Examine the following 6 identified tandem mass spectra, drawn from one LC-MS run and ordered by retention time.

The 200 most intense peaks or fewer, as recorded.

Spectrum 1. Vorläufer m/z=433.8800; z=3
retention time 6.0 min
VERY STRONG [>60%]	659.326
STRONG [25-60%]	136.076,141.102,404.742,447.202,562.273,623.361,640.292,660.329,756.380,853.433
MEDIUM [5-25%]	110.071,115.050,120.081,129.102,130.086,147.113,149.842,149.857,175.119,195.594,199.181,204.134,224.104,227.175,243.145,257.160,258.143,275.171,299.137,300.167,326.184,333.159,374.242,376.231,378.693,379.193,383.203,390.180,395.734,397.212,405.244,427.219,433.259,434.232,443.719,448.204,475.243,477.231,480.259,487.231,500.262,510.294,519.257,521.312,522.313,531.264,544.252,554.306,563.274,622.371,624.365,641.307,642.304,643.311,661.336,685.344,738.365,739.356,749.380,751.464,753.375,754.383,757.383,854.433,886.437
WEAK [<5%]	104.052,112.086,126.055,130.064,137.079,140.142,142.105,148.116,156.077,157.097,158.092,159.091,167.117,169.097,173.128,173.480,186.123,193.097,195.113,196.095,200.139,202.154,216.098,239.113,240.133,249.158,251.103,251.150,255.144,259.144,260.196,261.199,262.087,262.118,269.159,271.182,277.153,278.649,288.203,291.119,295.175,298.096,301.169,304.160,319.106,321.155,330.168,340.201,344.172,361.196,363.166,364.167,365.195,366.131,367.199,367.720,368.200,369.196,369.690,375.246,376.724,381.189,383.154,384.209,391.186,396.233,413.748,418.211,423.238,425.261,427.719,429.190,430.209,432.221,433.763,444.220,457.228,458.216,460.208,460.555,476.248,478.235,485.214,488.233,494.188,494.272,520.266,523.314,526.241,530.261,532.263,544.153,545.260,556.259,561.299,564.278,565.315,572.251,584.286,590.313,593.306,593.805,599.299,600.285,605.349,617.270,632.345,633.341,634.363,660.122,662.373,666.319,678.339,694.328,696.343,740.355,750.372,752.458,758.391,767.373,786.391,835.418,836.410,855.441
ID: K[+114.0429]GM[+15.9949]PPPSNWR (confident)
Residues whose order the peaks leave open: K1-G2
What each peak is: 659.326 [y5] | 447.202 [b3] | 660.329 [y5 13C] | 756.380 [y6] | 562.273 [y4] | 853.433 [y7] | 641.307 [b5] | 300.167 [b2] | 544.252 [b4] | 383.203 [b3-CH4SO] | 175.119 [y1] | 475.243 [y3] | 642.304 [b5 13C] | 378.693 [y6++] | 854.433 [y7 13C] | 757.383 [y6 13C] | 448.204 [b3 13C] | 480.259 [b4-CH4SO] | 563.274 [y4 13C] | 739.356 [y6-NH3] | 224.104 [b3++] | 427.219 [y7++] | 379.193 [y6++ 13C] | 738.365 [b6] | 299.137 [int. PSN] | 661.336 [y5 13C2] | 643.311 [b5 13C2] | 836.410 [y7-NH3] | 361.196 [y2] | 344.172 [y2-NH3] | 545.260 [b4 13C] | 330.168 [y5++] | 476.248 [y3 13C] | 429.190 [b3-H2O] | 158.092 [y1-NH3] | 159.091 [immonium W] | 855.441 [y7 13C2] | 427.719 [y7++ 13C] | 458.216 [y3-NH3] | 418.211 [y7-H2O++] | 835.418 [y7-H2O] | 740.355 [y6-NH3 13C] | 301.169 [b2 13C] | 485.214 [int. PSNW] | 758.391 [y6 13C2] | 321.155 [b5++] | 384.209 [b3-CH4SO 13C] | 104.052 [immonium M] | 526.241 [b4-H2O] | 112.086 [immonium R-NH3] | 457.228 [y3-H2O] | 564.278 [y4 13C2]

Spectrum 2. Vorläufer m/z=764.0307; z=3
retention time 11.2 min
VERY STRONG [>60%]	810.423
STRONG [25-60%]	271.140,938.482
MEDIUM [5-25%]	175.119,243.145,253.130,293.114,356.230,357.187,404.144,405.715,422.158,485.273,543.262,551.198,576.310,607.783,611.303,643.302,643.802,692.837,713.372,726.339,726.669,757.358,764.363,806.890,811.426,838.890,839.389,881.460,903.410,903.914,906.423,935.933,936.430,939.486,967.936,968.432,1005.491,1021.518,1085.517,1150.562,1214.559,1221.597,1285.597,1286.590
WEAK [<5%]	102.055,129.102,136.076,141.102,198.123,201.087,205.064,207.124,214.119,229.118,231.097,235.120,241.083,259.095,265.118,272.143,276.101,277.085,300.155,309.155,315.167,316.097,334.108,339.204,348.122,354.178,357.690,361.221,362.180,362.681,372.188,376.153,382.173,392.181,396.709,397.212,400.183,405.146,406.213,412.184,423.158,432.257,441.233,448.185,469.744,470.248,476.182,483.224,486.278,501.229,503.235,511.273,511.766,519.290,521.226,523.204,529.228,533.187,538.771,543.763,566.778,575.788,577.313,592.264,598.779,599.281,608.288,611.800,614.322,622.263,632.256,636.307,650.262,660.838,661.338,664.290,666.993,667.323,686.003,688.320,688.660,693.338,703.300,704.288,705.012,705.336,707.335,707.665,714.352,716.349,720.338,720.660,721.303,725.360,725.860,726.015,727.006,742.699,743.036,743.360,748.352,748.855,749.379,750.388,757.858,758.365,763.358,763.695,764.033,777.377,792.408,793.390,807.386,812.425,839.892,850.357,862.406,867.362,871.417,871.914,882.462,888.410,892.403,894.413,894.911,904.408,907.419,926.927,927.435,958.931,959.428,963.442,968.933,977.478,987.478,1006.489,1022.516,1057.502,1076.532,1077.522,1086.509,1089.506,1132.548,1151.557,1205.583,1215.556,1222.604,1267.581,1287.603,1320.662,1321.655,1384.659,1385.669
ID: IK[+114.0429]EEYEVAEM[+15.9949]GAPHGSASVR (confident)
Protein: Interferon-induced transmembrane protein 3 (Ifitm3, Q9CQW9); Residues whose order the peaks leave open: S18-V19
What each peak is: 810.423 [y8] | 938.482 [y10] | 811.426 [y8 13C] | 576.310 [y6] | 967.936 [y18++] | 1285.597 [y13] | 1221.597 [y13-CH4SO] | 405.715 [y8++] | 643.302 [y13++] | 1021.518 [y11-CH4SO] | 968.432 [y18++ 13C] | 713.372 [y7] | 1150.562 [y12-CH4SO] | 692.837 [y14++] | 838.890 [y16++] | 1085.517 [y11] | 903.410 [y17++] | 757.358 [y15++] | 726.339 [y19+++] | 939.486 [y10 13C] | 881.460 [y9] | 293.114 [int. EY] | 839.389 [y16++ 13C] | 906.423 [b6] | 1214.559 [y12] | 935.933 [y18-CH4SO++] | 485.273 [b3] | 936.430 [y18-CH4SO++ 13C] | 422.158 [int. EEY] | 764.363 [precursor+++ 13C] | 551.198 [int. EEYE] | 1005.491 [b7] | 356.230 [b2] | 175.119 [y1] | 357.187 [y7++] | 726.669 [y19+++ 13C] | 1286.590 [y13 13C] | 611.303 [y13-CH4SO++] | 806.890 [y16-CH4SO++] | 643.802 [y13++ 13C] | 903.914 [y17++ 13C] | 543.262 [y11++] | 607.783 [y12++] | 404.144 [int. EEY-H2O] | 1222.604 [y13-CH4SO 13C] | 693.338 [y14++ 13C] | 958.931 [y18-H2O++] | 372.188 [int. K[+114.0429]E] | 871.417 [y17-CH4SO++] | 136.076 [immonium Y] | 1022.516 [y11-CH4SO 13C] | 519.290 [y5] | 577.313 [y6 13C] | 757.858 [y15++ 13C] | 959.428 [y18-H2O++ 13C] | 660.838 [y14-CH4SO++] | 259.095 [int. EE] | 725.360 [y15-CH4SO++] | 764.033 [precursor+++] | 396.709 [y8-H2O++] | 807.386 [y16-CH4SO++ 13C] | 406.213 [y8++ 13C] | 501.229 [int. K[+114.0429]EE] | 392.181 [int. YEV] | 405.146 [int. AEM[+15.9949]G] | 1076.532 [b8] | 1215.556 [y12 13C] | 361.221 [y3] | 793.390 [y8-NH3] | 432.257 [y4] | 1151.557 [y12-CH4SO 13C] | 469.744 [y10++] | 777.377 [b5] | 1320.662 [y14-CH4SO] | 235.120 [int. PH] | 1384.659 [y14] | 265.118 [int. EY-CO] | 968.933 [y18++ 13C2] | 871.914 [y17-CH4SO++ 13C] | 664.290 [int. K[+114.0429]EEY] | 894.413 [y17-H2O++] | 748.352 [y15-H2O++] | 907.419 [b6 13C] | 348.122 [int. AEM[+15.9949]] | 661.338 [y14-CH4SO++ 13C] | 743.036 [precursor-CH4SO+++ 13C] | 894.911 [y17-H2O++ 13C] | 201.087 [int. AE] | 543.763 [y11++ 13C] | 608.288 [y12++ 13C] | 758.365 [y15++ 13C2] | 611.800 [y13-CH4SO++ 13C] | 882.462 [y9 13C] | 792.408 [y8-H2O] | 575.788 [y12-CH4SO++] | 205.064 [int. M[+15.9949]G] | 812.425 [y8 13C2] | 888.410 [b6-H2O] | 277.085 [int. EM[+15.9949]] | 300.155 [int. EVA] | 1006.489 [b7 13C] | 102.055 [immonium E] | 742.699 [precursor-CH4SO+++] | 727.006 [y19+++ 13C2] | 316.097 [int. EM[+15.9949]G-H2O] | 521.226 [int. EYEV] | 598.779 [y12-H2O++] | 354.178 [int. K[+114.0429]E-H2O] | 276.101 [int. M[+15.9949]GA] | 207.124 [int. PH-CO] | 1321.655 [y14-CH4SO 13C] | 357.690 [y7++ 13C] | 748.855 [y15-H2O++ 13C] | 599.281 [y12-H2O++ 13C] | 334.108 [int. EM[+15.9949]G] | 441.233 [y9++] | 470.248 [y10++ 13C] | 1385.669 [y14 13C] | 538.771 [b8++] | 423.158 [int. EEY 13C] | 483.224 [int. K[+114.0429]EE-H2O] | 749.379 [a5] | 987.478 [b7-H2O] | 904.408 [y17++ 13C2] | 339.204 [b2-NH3] | 231.097 [int. EE-CO] | 397.212 [y8-H2O++ 13C] | 725.860 [y15-CH4SO++ 13C] | 1267.581 [y13-H2O] | 241.083 [int. EE-H2O] | 486.278 [b3 13C] | 1287.603 [y13 13C2] | 750.388 [a5 13C] | 839.892 [y16++ 13C2] | 229.118 [int. EV]

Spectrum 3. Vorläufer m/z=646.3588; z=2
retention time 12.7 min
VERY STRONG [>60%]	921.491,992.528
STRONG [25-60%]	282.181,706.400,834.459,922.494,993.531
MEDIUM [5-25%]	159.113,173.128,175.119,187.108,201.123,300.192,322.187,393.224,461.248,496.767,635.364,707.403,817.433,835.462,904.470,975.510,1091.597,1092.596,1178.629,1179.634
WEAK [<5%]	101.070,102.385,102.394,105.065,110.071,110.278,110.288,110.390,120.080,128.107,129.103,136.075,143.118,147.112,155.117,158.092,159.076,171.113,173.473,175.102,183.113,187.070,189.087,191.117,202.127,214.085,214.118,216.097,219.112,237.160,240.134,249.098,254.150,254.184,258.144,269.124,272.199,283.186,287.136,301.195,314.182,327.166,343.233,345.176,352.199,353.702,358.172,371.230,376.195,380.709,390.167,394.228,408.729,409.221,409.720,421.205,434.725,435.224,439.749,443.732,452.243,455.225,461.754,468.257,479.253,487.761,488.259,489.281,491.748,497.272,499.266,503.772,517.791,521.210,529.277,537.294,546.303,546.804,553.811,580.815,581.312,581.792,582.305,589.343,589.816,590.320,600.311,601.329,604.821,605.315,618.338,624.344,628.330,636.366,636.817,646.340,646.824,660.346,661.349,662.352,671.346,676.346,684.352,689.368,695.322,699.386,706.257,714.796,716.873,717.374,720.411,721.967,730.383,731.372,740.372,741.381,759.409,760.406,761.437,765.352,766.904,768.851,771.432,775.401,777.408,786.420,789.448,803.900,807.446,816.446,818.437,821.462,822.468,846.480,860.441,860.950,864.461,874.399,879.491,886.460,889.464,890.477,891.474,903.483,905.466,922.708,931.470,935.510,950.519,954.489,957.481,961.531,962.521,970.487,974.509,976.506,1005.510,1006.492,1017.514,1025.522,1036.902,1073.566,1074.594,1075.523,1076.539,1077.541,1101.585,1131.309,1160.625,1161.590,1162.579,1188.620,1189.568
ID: LSVASQAK[+114.0429]AFR (confident)
Protein: SH3 domain-containing protein 19 (Sh3d19, Q91X43); Residues whose order the peaks leave open: none
What each peak is: 992.528 [y8] | 921.491 [y7] | 706.400 [y5] | 993.531 [y8 13C] | 834.459 [y6] | 922.494 [y7 13C] | 282.181 [b3-H2O] | 1091.597 [y9] | 201.123 [b2] | 635.364 [y4] | 1178.629 [y10] | 393.224 [y3] | 1092.596 [y9 13C] | 175.119 [y1] | 300.192 [b3] | 707.403 [y5 13C] | 173.128 [a2] | 835.462 [y6 13C] | 322.187 [y2] | 975.510 [y8-NH3] | 1179.634 [y10 13C] | 159.113 [int. SV-CO] | 187.108 [int. SV] | 817.433 [y6-NH3] | 904.470 [y7-NH3] | 496.767 [y8++] | 461.248 [y7++] | 258.144 [int. SVA] | 183.113 [b2-H2O] | 903.483 [y7-H2O] | 636.366 [y4 13C] | 974.509 [y8-H2O] | 171.113 [int. VA] | 143.118 [int. VA-CO] | 159.076 [int. AS] | 371.230 [b4] | 409.221 [y6-NH3++] | 216.097 [int. SQ] | 487.761 [y8-H2O++] | 546.303 [y9++] | 120.080 [immonium F] | 283.186 [b3-H2O 13C] | 269.124 [int. ASQ-H2O] | 394.228 [y3 13C] | 287.136 [int. ASQ] | 537.294 [y9-H2O++] | 905.466 [y7-NH3 13C] | 976.506 [y8-NH3 13C] | 589.816 [y10++] | 240.134 [int. SVA-H2O] | 546.804 [y9++ 13C] | 461.754 [y7++ 13C] | 818.437 [y6-NH3 13C] | 191.117 [int. AF-CO] | 343.233 [a4] | 689.368 [y5-NH3] | 202.127 [b2 13C] | 452.243 [y7-H2O++] | 101.070 [immonium Q] | 1160.625 [y10-H2O] | 219.112 [int. AF] | 590.320 [y10++ 13C] | 488.259 [y8-H2O++ 13C] | 618.338 [y4-NH3] | 358.172 [int. ASQA] | 353.702 [y5++] | 580.815 [y10-H2O++] | 301.195 [b3 13C] | 581.312 [y10-H2O++ 13C] | 314.182 [int. AK[+114.0429]] | 158.092 [y1-NH3] | 529.277 [int. SQAK[+114.0429]] | 409.720 [y6-NH3++ 13C] | 376.195 [y3-NH3] | 345.176 [int. SVAS] | 497.272 [y8++ 13C] | 272.199 [a3]

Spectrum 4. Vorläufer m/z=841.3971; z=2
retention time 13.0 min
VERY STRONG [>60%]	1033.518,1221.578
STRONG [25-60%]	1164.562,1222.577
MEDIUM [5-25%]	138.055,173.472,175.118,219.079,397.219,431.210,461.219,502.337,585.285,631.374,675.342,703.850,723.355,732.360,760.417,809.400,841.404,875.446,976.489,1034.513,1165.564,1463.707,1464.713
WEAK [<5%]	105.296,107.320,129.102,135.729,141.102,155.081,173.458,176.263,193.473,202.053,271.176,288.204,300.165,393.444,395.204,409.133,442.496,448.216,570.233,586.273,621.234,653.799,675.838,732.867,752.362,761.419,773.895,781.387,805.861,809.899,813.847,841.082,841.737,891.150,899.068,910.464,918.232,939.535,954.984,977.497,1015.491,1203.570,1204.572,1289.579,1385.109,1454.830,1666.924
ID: AM[+15.9949]K[+114.0429]GMGTDEETLIR (confident)
Protein: Annexin A13 (Anxa13, Q99JG3); Residues whose order the peaks leave open: A1-M2, T11-L12
What each peak is: 1221.578 [y11] | 1033.518 [y9] | 1164.562 [y10] | 1222.577 [y11 13C] | 1463.707 [y12] | 875.446 [y7] | 760.417 [y6] | 976.489 [y8] | 1034.513 [y9 13C] | 175.118 [y1] | 1165.564 [y10 13C] | 809.400 [precursor-CH4SO++] | 397.219 [b3-CH4SO] | 723.355 [y12-H2O++] | 1464.713 [y12 13C] | 431.210 [int. K[+114.0429]GM] | 732.360 [y12++] | 502.337 [y4] | 631.374 [y5] | 585.285 [b5-CH4SO] | 219.079 [b2] | 461.219 [b3] | 300.165 [int. K[+114.0429]G] | 1203.570 [y11-H2O] | 288.204 [y2] | 761.419 [y6 13C] | 1015.491 [y9-H2O] | 809.899 [precursor-CH4SO++ 13C] | 732.867 [y12++ 13C] | 155.081 [b2-CH4SO] | 1204.572 [y11-H2O 13C] | 977.497 [y8 13C] | 271.176 [y2-NH3]

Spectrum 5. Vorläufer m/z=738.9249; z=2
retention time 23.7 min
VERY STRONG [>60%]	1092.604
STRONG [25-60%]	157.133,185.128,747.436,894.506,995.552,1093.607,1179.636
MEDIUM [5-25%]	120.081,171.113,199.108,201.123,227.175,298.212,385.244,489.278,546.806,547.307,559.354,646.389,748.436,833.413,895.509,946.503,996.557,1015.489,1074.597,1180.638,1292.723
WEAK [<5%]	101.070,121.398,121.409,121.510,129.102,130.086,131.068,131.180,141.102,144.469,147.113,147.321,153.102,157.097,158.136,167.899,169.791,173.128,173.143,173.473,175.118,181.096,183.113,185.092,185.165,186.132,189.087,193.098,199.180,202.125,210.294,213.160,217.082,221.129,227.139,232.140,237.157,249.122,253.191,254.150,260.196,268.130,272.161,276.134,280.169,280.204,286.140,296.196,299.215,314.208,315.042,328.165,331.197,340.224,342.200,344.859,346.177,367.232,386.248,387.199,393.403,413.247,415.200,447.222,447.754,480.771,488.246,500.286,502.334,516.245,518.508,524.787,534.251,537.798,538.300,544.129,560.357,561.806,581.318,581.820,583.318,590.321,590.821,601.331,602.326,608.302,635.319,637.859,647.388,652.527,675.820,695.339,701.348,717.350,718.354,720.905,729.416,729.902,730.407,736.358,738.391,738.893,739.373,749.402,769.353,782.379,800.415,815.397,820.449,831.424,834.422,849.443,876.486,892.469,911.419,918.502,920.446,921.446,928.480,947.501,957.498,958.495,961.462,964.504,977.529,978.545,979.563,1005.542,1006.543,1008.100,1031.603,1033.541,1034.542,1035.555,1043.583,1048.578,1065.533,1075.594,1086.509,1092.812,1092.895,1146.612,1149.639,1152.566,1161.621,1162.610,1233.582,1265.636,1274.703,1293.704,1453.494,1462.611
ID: ALLSPTFTSGK[+114.0429]LK (confident)
Residues whose order the peaks leave open: A1-L2
What each peak is: 1092.604 [y9] | 185.128 [b2] | 1179.636 [y10] | 1093.607 [y9 13C] | 894.506 [y7] | 747.436 [y6] | 157.133 [a2] | 995.552 [y8] | 546.806 [y9++] | 646.389 [y5] | 1180.638 [y10 13C] | 298.212 [b3] | 201.123 [int. LS] | 1292.723 [y11] | 547.307 [y9++ 13C] | 559.354 [y4] | 996.557 [y8 13C] | 895.509 [y7 13C] | 1074.597 [y9-H2O] | 385.244 [b4] | 748.436 [y6 13C] | 199.108 [int. PT] | 120.081 [immonium F] | 227.175 [int. LL] | 171.113 [int. PT-CO] | 489.278 [y8-H2O++] | 590.321 [y10++] | 199.180 [int. LL-CO] | 537.798 [y9-H2O++] | 581.318 [y10-H2O++] | 367.232 [b4-H2O] | 173.128 [int. LS-CO] | 1161.621 [y10-H2O] | 314.208 [int. LLS] | 147.113 [y1] | 502.334 [y3] | 590.821 [y10++ 13C] | 157.097 [int. SP-CO] | 1075.594 [y9-H2O 13C] | 328.165 [int. PTF-H2O] | 185.092 [int. SP] | 268.130 [int. SPT-H2O] | 221.129 [int. TF-CO] | 647.388 [y5 13C] | 488.246 [int. TSGK[+114.0429]] | 387.199 [int. SGK[+114.0429]] | 260.196 [y2] | 637.859 [y11-H2O++] | 500.286 [int. SGK[+114.0429]L] | 286.140 [int. SPT] | 181.096 [int. PT-H2O] | 346.177 [int. PTF] | 447.222 [int. PTFT] | 129.102 [y1-H2O] | 186.132 [b2 13C] | 730.407 [b7] | 189.087 [int. TS] | 876.486 [y7-H2O] | 386.248 [b4 13C] | 1274.703 [y11-H2O] | 1162.610 [y10-NH3] | 299.215 [b3 13C] | 158.136 [a2 13C] | 560.357 [y4 13C] | 538.300 [y9-H2O++ 13C] | 958.495 [b10-H2O 13C] | 183.113 [int. LS-H2O] | 130.086 [y1-NH3] | 413.247 [int. GK[+114.0429]L] | 249.122 [int. TF] | 296.196 [int. LLS-H2O] | 581.820 [y10-H2O++ 13C] | 957.498 [b10-H2O] | 280.204 [b3-H2O] | 202.125 [int. LS 13C] | 447.754 [y7++]

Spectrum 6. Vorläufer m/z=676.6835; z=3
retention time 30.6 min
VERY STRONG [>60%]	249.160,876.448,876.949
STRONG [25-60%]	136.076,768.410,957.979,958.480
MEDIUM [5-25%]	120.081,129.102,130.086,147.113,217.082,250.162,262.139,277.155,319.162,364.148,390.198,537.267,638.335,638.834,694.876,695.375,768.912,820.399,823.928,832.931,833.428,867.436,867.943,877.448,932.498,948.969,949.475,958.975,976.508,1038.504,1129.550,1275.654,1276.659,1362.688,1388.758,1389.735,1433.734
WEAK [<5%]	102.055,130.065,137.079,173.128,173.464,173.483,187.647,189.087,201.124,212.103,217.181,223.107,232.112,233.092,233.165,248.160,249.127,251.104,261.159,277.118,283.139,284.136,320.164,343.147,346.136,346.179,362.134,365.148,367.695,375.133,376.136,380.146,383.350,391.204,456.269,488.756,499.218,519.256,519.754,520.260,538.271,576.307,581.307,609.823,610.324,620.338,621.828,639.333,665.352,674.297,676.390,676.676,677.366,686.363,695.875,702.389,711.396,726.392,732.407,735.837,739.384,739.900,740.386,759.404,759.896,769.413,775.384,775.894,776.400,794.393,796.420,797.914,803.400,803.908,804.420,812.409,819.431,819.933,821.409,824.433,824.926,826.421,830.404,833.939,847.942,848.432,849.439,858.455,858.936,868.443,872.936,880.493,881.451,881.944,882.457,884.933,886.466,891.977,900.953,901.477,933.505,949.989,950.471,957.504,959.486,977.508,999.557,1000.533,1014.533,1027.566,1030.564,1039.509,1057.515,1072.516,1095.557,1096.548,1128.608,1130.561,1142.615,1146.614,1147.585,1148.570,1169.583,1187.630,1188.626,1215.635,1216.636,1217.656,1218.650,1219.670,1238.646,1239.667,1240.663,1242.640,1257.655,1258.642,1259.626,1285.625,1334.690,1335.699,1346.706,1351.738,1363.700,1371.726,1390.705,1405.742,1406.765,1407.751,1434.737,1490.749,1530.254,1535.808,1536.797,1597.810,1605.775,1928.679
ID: LYSEFLGK[+114.0429]RPWFAGDK (confident)
Residues whose order the peaks leave open: P10-W11
What each peak is: 876.448 [y14++] | 876.949 [y14++ 13C] | 249.160 [a2] | 136.076 [immonium Y] | 958.480 [y15++ 13C] | 768.410 [y12++] | 957.979 [y15++] | 768.912 [y12++ 13C] | 1275.654 [y10] | 638.335 [y10++] | 694.876 [y11++] | 832.931 [y13++] | 319.162 [y3] | 877.448 [y14++ 13C2] | 833.428 [y13++ 13C] | 277.155 [b2] | 695.375 [y11++ 13C] | 390.198 [y4] | 820.399 [y7] | 638.834 [y10++ 13C] | 120.081 [immonium F] | 217.082 [int. SE] | 1276.659 [y10 13C] | 364.148 [int. SEF] | 147.113 [y1] | 537.267 [y5] | 129.102 [y1-H2O] | 867.436 [y14-H2O++] | 867.943 [y14-H2O++ 13C] | 948.969 [y15-H2O++] | 976.508 [y8] | 958.975 [y15++ 13C2] | 250.162 [a2 13C] | 262.139 [y2] | 949.475 [y15-H2O++ 13C] | 130.086 [y1-NH3] | 823.928 [y13-H2O++] | 609.823 [y9++] | 189.087 [int. SE-CO] | 1218.650 [y9] | 824.433 [y13-H2O++ 13C] | 769.413 [y12++ 13C2] | 1258.642 [y10-NH3] | 137.079 [immonium Y 13C] | 362.134 [int. YSE-H2O] | 233.165 [int. FL-CO] | 977.508 [y8 13C] | 821.409 [y7 13C] | 223.107 [int. YS-CO] | 538.271 [y5 13C] | 695.875 [y11++ 13C2] | 1535.808 [y12] | 251.104 [int. YS] | 759.896 [y12-NH3++] | 456.269 [int. GK[+114.0429]R] | 346.179 [b3-H2O] | 233.092 [int. YS-H2O] | 1257.655 [y10-H2O] | 277.118 [int. EF] | 1371.726 [y11-NH3] | 686.363 [y11-NH3++] | 488.756 [y8++] | 261.159 [int. FL] | 320.164 [y3 13C] | 380.146 [int. YSE] | 759.404 [y12-H2O++] | 610.324 [y9++ 13C] | 868.443 [y14-H2O++ 13C2] | 391.204 [y4 13C] | 365.148 [int. SEF 13C] | 639.333 [y10++ 13C2] | 102.055 [immonium E] | 519.256 [y5-H2O] | 674.297 [int. PWFAGD]

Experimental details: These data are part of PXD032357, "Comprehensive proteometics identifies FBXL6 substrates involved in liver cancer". Sample species: Mus musculus. enzyme=trypsin. Setup: Orbitrap Fusion, HCD.